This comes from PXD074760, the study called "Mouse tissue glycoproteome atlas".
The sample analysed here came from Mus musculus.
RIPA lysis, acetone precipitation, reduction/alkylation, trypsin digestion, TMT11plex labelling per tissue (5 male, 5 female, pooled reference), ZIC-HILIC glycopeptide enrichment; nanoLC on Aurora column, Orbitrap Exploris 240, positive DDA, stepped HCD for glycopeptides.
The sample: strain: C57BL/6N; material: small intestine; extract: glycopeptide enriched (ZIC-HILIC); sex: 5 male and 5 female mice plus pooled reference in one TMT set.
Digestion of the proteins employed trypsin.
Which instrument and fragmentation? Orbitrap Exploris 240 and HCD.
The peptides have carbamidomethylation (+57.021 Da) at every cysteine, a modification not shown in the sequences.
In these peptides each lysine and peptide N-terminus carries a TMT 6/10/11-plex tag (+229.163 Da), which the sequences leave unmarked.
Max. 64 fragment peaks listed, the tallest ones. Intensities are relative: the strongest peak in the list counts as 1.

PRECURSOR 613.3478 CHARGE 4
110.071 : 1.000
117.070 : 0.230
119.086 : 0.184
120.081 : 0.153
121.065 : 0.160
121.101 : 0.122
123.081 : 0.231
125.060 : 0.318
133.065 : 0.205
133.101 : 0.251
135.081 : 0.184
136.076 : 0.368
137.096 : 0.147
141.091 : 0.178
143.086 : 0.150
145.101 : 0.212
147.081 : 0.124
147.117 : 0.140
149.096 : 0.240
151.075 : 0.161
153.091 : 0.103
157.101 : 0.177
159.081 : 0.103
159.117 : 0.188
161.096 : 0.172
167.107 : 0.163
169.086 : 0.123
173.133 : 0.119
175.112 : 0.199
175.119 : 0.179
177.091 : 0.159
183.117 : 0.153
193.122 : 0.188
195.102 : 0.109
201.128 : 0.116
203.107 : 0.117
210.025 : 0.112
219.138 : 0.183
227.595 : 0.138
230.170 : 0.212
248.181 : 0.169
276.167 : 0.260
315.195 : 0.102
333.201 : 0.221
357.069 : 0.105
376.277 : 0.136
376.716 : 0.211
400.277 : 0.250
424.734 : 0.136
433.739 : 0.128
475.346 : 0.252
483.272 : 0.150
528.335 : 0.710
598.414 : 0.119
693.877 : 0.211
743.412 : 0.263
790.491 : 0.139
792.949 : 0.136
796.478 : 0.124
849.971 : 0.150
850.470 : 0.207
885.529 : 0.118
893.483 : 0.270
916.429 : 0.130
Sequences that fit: {"AVQHSNVVINLIGREWETR": "99%"}
Calculated mass: 2449.3393 Da; Precursor error: +9.3 ppm; Explained intensity: 40%; Bonds covered: 10 of 18; Protein: NADH dehydrogenase [ubiquinone] 1 alpha subcomplex subunit 9, mitochondrial (Ndufa9, Q9DC69); Protein positions: 119-137; Protein's organism: Mus musculus; Order not shown by the fragments: A1-V2, I9-W16
Interpreted peaks:
110.07,immonium H
175.12,y1
203.11,y3 2+
230.17,whole tag
276.17,y2
333.20,b4 2+
376.72,b5 2+
400.28,b2
424.73,b6-H2O 2+
433.74,b6 2+
483.27,b7 2+
528.34,b3
693.88,y11 2+
743.41,y12 2+
792.95,y13 2+
849.97,y14 2+
850.47,y14 2+ isotope
893.48,y15 2+
916.43,y7-NH3